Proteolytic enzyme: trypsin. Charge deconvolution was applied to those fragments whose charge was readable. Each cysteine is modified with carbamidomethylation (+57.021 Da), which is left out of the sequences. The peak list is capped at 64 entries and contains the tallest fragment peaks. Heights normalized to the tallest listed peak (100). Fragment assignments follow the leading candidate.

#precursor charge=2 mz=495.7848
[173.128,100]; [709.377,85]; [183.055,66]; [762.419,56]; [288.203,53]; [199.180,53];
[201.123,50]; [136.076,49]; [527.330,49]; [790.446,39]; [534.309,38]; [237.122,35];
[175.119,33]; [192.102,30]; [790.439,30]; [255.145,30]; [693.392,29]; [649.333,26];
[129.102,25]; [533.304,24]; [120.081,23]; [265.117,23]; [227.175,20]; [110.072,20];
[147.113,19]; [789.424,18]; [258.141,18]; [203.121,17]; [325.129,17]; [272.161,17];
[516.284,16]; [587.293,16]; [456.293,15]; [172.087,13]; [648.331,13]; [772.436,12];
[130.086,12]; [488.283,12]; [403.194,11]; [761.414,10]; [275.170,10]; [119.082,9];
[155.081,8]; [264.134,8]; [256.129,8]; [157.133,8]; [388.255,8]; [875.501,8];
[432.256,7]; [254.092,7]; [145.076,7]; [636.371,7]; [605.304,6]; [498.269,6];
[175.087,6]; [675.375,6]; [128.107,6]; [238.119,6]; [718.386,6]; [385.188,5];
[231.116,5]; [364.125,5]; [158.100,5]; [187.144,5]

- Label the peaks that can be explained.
  y1 +K 147.113
y2 +Q 275.170
y3 +L 388.255
y5 +TF 636.371
y6 +G 693.392
y7 +P 790.446
b2 +IS 201.123
y1-H2O 129.102
y1-NH3 130.086
y2-NH3 258.141
y7-H2O 772.436
a2 173.128
int(PGT-H2O) 238.119
int(PGT) 256.129
int(PGTFL) 516.284
imm(F) 120.081

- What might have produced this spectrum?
  ISPGTFLQK
Match confidence: firm
Could also be: none close

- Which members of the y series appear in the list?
  y1, y2, y3, y5, y6 and y7.